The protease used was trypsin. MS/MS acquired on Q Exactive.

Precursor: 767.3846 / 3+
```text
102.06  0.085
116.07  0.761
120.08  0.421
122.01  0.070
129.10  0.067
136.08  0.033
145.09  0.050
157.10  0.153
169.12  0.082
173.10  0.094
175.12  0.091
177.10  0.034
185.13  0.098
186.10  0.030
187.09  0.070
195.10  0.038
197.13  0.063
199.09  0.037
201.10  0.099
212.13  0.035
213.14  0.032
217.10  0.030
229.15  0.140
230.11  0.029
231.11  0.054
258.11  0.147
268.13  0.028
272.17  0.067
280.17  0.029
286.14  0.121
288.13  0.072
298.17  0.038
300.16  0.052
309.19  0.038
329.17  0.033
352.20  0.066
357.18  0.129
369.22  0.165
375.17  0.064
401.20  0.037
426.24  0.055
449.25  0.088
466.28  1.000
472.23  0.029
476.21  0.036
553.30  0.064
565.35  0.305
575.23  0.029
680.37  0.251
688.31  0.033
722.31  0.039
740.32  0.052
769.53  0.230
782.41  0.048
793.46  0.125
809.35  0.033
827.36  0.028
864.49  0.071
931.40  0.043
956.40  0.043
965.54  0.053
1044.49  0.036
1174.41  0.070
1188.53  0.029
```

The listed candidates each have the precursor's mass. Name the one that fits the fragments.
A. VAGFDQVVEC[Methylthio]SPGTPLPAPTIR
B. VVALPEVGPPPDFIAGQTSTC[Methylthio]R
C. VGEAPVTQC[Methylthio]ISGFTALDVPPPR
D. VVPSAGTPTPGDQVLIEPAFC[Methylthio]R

(C)
The b and y ions that match come to 1 for A, 1 for B, 16 for C and 1 for D.

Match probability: 99%
Annotation: 102.06 (E immonium), 120.08 (F immonium), 175.12 (y1), 197.13 (internal PV), 268.13 (b3-H2O), 272.17 (y2), 286.14 (b3), 300.16 (internal ALD), 352.20 (y3-NH3), 357.18 (b4), 369.22 (y3), 401.20 (internal TALD), 426.24 (internal PVTQ), 449.25 (y4-NH3), 466.28 (y4), 553.30 (b6), 565.35 (y5), 575.23 (internal PVTQC[Methylthio]), 680.37 (y6), 688.31 (internal PVTQC[Methylthio]I), 782.41 (b8), 793.46 (y7), 864.49 (y8), 931.40 (b9), 965.54 (y9), 1044.49 (b10), 1188.53 (b12)